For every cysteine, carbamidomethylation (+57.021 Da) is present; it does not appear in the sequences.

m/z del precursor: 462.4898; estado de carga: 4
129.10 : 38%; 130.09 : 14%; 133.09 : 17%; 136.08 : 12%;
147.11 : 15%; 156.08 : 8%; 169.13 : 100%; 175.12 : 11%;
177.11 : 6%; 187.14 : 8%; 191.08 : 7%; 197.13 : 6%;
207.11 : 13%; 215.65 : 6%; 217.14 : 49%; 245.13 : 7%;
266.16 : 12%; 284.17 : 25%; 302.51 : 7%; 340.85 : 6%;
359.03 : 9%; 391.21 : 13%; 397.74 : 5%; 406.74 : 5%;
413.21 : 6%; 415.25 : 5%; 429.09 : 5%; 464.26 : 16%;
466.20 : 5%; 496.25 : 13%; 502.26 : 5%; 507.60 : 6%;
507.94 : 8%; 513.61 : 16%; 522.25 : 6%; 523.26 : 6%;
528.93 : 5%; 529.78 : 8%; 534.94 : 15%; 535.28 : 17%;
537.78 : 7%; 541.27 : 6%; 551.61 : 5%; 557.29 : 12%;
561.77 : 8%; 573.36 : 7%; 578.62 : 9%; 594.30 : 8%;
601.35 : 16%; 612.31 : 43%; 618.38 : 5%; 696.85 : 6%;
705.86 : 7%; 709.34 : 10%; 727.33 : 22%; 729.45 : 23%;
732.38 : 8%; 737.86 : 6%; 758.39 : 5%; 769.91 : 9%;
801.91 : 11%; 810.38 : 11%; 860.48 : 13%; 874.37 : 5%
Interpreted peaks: y1-H2O+ at 129.10; y1-NH3+ at 130.09; y1+ at 147.11; y3++ at 207.11; a2+ at 217.14; b2+ at 245.13; y2-H2O+ at 266.16; y2+ at 284.17; internal SFR at 391.21; y3+ at 413.21; internal AQEH at 466.20; internal MSFR at 522.25; y4-H2O+ at 523.26; y13+++ at 534.94; y13+++ 13C at 535.28; y4+ at 541.27; y14+++ at 578.62; y5-H2O+ at 594.30; y5+ at 612.31; y6+ at 727.33; b6+ at 732.38; y12++ at 758.39; y13-CH4SO++ at 769.91; y13++ at 801.91; y7+ at 874.37
Likeliest peptide: LMSFRPIKM[+15.9949]DAQEHK
Confidence: 0.99
Also possible: none
Elemental formula: C80H131N23O23S2
Calculated monoisotopic mass: 1845.9230 Da
Error: +3.9 ppm
Matched intensity: 46%
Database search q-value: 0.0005
From protein: Beta-crystallin B1 (CRYBB1, P53674)
Residues: 136-150
Species: Homo sapiens
Neutral mass: 1845.930 Da
Stretches of unproven order: F4-P6, I7-K8

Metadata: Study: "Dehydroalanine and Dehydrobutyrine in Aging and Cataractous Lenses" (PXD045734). The sample originates from Homo sapiens. Sample details: material: lens fiber cells; extract: urea-insoluble fraction; lens region: inner nucleus. The protein sample was treated with trypsin for digestion. MS/MS on Q Exactive, fragmentation by HCD.